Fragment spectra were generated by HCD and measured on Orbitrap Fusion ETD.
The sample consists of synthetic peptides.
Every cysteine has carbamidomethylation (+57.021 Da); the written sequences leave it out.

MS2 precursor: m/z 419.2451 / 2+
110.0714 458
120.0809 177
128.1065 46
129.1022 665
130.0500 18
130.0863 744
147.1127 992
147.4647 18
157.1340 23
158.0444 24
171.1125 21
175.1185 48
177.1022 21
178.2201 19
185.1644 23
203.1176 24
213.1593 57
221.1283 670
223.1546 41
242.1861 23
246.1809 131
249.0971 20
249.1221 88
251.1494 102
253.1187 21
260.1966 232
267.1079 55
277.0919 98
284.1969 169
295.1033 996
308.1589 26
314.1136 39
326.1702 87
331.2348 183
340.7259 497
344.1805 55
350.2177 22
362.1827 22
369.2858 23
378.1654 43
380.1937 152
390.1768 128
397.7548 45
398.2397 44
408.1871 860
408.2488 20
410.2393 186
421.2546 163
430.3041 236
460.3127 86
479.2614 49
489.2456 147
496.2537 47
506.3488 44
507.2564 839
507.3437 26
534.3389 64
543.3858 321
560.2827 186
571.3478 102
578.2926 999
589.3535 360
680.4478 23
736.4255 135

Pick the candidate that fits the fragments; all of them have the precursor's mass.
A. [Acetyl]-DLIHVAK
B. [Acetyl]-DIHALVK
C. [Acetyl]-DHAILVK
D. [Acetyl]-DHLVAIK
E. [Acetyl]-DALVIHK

D
The b and y ions that match come to 4 for A, 7 for B, 7 for C, 12 for D and 4 for E.

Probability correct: 0.85
Ions assigned:
imm(H)	110.0714
y1-H2O+	129.1022
a1+	130.0500
y1-NH3+	130.0863
y1+	147.1127
b1+	158.0444
int VA	171.1125
int LV-CO	185.1644
int LV	213.1593
int HL-CO	223.1546
y2-H2O+	242.1861
int HL	251.1494
y2+	260.1966
a2+	267.1079
b2-H2O+	277.0919
int LVA	284.1969
b2+	295.1033
y3+	331.2348
y6++	340.7259
int HLV	350.2177
a3+	380.1937
b3-H2O+	390.1768
b3+	408.1871
precursor-H2O++	410.2393
int HLVA	421.2546
y4+	430.3041
a4+	479.2614
b4-H2O+	489.2456
b4+	507.2564
y5+	543.3858
b5-H2O+	560.2827
b5+	578.2926
y6+	680.4478